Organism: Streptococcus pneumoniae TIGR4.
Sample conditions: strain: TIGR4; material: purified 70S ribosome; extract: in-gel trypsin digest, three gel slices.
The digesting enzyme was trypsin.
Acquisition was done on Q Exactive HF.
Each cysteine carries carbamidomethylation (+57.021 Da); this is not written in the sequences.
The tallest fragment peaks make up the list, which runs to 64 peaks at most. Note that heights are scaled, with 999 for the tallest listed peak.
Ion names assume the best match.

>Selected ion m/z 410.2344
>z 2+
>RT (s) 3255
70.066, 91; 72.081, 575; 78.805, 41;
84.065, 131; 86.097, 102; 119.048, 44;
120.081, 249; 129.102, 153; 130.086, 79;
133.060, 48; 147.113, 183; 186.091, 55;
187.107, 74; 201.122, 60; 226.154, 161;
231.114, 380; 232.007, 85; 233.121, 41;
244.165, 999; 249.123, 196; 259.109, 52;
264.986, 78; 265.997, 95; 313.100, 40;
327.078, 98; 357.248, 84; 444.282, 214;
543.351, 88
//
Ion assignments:
70.07  imm P
72.08  imm V
86.10  imm L/I
120.08  imm F
129.10  y1-H2O
130.09  y1-NH3
147.11  y1
187.11  int(VS)
201.12  int(SL)
226.15  y2-H2O
244.17  y2
249.12  a2
259.11  b2-H2O
357.25  y3
444.28  y4
543.35  y5
Peptide: EFVSLPK
Probability: 99%
Runners-up: n/a
Formula: C39H62N8O11
Calculated mass: 818.4538 Da
Precursor mass error: +0.5 ppm
Matched intensity: 75%
Bonds covered: 5 of 6
Protein's organism: Streptococcus pneumoniae
Residues the ladder does not order: E1-F2